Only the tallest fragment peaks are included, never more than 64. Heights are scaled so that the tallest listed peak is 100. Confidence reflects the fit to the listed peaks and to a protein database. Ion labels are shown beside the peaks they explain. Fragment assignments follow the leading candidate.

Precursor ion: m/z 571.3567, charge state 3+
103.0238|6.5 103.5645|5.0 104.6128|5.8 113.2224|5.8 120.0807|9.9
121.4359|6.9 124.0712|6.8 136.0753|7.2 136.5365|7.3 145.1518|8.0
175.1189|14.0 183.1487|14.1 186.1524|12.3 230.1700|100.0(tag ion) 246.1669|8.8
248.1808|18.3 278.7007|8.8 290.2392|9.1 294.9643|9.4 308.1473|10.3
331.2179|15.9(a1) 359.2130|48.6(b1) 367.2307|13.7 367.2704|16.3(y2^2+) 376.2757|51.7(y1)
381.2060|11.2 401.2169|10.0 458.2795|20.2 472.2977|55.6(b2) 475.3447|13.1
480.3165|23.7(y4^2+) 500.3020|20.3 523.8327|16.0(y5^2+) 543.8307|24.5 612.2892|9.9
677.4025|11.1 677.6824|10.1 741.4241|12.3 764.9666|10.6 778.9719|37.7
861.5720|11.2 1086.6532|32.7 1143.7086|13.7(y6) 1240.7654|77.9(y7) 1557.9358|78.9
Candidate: (tmt)-ELPPSPEK(tmt)K(tmt)
How sure: very strong, 99%
Calculated monoisotopic mass: 1711.0489 Da
Explained intensity: 46%
Backbone bonds with an ion: 7 of 8
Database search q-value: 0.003
Protein: Microtubule-associated protein (MAP4, A0A8C0P3H4)
Residues: 1903-1911
Species: Canis lupus
Residues the ladder does not order: P6-E7

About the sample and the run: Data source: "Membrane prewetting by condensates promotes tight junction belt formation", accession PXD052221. The origin of the sample is Canis lupus familiaris. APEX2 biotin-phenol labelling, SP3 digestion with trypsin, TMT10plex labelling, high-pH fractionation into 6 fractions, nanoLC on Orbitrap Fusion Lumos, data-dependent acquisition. Experimental condition: strain: MDCK-II. Digestion: trypsin. Data acquired on Orbitrap Fusion Lumos.